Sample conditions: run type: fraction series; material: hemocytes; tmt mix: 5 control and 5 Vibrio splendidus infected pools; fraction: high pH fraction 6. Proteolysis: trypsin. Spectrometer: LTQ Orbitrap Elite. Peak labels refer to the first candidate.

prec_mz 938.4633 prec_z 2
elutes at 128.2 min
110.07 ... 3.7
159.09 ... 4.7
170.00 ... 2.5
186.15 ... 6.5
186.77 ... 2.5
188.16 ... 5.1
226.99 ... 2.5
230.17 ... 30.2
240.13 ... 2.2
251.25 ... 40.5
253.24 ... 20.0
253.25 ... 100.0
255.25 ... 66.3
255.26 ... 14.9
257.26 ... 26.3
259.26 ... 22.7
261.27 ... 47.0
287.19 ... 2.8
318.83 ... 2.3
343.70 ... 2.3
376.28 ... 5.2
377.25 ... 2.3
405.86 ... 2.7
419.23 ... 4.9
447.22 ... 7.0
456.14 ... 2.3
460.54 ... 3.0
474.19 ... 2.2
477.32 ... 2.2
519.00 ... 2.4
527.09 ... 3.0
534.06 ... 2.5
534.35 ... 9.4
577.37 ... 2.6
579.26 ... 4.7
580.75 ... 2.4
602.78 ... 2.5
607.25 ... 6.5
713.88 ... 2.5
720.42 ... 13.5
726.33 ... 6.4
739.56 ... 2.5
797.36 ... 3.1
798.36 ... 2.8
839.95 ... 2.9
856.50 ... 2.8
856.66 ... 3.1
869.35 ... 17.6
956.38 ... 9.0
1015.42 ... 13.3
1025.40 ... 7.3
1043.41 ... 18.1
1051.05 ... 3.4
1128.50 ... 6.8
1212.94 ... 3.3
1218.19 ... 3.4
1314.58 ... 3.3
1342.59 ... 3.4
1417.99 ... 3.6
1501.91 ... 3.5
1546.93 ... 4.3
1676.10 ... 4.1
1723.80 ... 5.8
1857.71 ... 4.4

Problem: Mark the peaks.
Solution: y1 376.28, y2 477.32, y3 534.35, y4 720.42, b1 287.19, b2 447.22, b3 607.25, b5 869.35, b6 956.38, b7 1043.41, b9 1342.59, b7-H2O 1025.40, a2 419.23, a3 579.26, a7 1015.42, a9 1314.58, imm W 159.09, whole tag 230.17

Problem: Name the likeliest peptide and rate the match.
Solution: [+229.1629]-GC[+57.0215]C[+57.0215]FDSSIWGTK[+229.1629]
Estimated confidence: 99%

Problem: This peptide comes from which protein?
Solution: P-type domain-containing protein (MGAL_10B029140, A0A8B6FWR7), residues 45 to 56.